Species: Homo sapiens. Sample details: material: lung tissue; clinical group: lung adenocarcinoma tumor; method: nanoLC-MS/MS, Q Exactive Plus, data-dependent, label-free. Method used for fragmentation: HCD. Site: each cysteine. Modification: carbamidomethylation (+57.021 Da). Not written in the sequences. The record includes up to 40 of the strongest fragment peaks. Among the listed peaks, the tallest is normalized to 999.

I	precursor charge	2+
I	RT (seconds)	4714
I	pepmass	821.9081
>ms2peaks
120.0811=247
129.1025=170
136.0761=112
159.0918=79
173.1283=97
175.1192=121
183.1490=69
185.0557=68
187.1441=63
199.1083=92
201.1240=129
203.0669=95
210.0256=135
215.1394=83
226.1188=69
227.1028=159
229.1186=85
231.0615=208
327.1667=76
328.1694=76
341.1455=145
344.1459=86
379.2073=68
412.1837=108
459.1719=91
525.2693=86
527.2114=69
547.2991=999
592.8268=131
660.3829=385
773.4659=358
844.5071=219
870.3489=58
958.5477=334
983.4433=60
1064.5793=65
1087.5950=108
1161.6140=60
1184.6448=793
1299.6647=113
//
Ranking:
1) DDLDPENALLPAGFR	99%
Monoisotopic mass: 1641.7999 Da | Mass error: +1.1 ppm | Cleavages seen: 11 of 14
Ions assigned:
imm F	120.0811
y_1	175.1192
int(PE-CO)	199.1083
int(DL-CO)	201.1240
a_2	203.0669
int(PAG)	226.1188
int(PE)	227.1028
int(DL)	229.1186
b_2	231.0615
int(PEN)	341.1455
b_3	344.1459
y_3	379.2073
int(PENA)	412.1837
b_4	459.1719
int(PENAL)	525.2693
y_5	547.2991
y_11^2+	592.8268
y_6	660.3829
y_7	773.4659
y_8	844.5071
b_8	870.3489
y_9	958.5477
b_9	983.4433
y_10	1087.5950
y_11	1184.6448
y_12	1299.6647